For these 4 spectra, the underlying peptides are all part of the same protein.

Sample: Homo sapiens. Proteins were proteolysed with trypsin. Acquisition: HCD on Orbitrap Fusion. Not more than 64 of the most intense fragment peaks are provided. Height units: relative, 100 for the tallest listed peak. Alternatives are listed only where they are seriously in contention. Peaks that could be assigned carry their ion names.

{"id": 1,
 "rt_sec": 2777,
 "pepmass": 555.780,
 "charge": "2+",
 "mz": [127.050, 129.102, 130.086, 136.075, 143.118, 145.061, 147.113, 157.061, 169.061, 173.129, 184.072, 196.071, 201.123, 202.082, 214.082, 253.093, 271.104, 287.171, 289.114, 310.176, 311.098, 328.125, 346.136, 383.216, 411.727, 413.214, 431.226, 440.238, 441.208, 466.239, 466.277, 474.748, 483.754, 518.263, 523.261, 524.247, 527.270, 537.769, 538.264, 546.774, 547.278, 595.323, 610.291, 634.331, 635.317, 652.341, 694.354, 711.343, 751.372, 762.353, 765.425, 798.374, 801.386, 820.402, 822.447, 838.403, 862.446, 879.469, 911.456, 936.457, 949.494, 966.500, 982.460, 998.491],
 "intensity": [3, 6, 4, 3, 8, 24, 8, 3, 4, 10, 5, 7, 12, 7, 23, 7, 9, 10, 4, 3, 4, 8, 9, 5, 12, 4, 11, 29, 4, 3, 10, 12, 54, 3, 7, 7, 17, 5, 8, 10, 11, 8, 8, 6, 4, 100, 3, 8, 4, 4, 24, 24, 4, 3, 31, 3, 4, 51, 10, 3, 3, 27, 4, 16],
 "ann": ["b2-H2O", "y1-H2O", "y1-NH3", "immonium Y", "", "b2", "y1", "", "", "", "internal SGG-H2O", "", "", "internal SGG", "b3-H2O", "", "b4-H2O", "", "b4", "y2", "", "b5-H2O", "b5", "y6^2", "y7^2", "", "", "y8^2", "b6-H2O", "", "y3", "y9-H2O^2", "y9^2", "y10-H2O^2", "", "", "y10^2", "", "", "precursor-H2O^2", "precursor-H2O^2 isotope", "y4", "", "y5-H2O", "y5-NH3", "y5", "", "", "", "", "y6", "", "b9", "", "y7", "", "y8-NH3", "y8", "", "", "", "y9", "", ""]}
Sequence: GSSGGIGERYK
Estimated confidence: confident

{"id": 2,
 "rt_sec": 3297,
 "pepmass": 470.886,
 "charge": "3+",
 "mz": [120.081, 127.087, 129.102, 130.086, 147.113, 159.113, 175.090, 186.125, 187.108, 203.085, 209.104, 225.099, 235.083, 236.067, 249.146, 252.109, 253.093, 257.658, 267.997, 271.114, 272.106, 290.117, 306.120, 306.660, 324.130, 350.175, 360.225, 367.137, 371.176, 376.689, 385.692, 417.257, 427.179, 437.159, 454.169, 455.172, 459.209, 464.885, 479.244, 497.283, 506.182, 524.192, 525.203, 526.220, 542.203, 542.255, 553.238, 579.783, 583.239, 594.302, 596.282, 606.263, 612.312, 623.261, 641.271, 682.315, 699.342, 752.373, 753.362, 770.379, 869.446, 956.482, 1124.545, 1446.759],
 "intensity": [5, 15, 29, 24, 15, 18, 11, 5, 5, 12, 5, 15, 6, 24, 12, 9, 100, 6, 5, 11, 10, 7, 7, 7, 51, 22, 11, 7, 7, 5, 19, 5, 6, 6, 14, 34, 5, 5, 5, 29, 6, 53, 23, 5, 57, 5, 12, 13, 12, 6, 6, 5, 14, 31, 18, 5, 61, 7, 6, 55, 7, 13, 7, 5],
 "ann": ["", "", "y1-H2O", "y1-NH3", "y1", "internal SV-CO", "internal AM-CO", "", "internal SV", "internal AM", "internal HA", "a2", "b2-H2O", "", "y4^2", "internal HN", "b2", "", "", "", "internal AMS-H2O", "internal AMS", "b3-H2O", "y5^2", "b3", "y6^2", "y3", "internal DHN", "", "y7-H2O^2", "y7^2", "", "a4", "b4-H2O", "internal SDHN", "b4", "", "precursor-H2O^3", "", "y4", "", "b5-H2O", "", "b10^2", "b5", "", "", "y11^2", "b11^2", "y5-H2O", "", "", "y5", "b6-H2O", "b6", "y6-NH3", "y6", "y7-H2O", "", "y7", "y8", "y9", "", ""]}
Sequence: DHAMSVASDHNVK
Estimated confidence: confident

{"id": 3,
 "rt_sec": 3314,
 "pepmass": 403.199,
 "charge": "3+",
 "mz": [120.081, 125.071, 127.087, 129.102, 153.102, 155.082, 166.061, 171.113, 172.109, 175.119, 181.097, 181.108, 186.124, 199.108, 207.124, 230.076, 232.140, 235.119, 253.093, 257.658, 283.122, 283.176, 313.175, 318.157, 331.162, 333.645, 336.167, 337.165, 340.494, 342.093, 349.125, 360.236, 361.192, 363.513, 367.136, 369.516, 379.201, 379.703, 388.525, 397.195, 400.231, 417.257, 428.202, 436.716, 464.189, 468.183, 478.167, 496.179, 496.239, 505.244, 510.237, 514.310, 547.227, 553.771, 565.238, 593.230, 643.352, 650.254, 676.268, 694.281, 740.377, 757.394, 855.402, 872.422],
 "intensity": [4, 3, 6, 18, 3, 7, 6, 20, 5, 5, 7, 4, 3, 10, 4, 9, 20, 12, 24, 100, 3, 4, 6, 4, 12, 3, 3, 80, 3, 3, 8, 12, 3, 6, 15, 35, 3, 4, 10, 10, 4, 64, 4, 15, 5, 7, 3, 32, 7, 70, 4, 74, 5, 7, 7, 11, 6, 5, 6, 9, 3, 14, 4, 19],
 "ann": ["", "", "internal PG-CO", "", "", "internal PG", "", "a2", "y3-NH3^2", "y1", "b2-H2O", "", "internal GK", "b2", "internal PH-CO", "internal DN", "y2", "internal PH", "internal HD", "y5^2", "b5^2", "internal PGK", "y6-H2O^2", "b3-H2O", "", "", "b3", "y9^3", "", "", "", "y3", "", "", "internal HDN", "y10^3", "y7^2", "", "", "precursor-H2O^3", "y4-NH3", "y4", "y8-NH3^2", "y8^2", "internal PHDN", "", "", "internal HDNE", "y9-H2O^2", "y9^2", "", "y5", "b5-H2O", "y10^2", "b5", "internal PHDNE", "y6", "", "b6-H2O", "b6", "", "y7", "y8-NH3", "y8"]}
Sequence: TPHDNEPGKGR
Estimated confidence: confident

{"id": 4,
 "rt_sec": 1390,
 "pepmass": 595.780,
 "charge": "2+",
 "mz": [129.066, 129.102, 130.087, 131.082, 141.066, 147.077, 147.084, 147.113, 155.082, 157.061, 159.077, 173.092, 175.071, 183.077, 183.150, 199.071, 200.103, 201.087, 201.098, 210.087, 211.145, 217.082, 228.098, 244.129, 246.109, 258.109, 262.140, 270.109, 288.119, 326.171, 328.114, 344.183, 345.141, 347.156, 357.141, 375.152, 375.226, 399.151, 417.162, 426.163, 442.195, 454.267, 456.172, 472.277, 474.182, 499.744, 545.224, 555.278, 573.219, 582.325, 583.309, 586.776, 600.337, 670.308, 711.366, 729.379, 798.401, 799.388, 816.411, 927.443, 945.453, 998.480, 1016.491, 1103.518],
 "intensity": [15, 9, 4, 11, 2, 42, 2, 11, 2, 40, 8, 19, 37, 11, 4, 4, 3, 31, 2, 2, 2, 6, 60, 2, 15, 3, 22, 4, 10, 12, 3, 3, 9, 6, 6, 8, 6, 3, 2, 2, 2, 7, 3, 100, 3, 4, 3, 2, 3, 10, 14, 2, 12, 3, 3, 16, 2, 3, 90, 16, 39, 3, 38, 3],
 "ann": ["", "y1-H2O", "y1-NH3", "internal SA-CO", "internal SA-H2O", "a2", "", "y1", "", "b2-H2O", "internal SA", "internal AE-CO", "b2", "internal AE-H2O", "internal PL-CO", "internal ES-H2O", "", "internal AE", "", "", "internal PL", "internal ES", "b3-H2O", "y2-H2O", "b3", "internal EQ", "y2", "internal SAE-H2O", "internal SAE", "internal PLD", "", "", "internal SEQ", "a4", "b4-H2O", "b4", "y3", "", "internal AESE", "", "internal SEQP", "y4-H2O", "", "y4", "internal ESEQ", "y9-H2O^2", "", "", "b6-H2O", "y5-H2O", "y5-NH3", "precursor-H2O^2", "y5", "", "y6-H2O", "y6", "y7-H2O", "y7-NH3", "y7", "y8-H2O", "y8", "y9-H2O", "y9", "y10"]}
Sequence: SSAESEQPLDK
Estimated confidence: confident

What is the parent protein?
PAX3- and PAX7-binding protein 1 (PAXBP1, Q9Y5B6).

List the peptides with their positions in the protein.
SSAESEQPLDK (154-164), TPHDNEPGKGR (242-252), GSSGGIGERYK (432-442), DHAMSVASDHNVK (896-908).

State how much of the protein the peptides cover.
Coverage = 46/917 residues = 5%.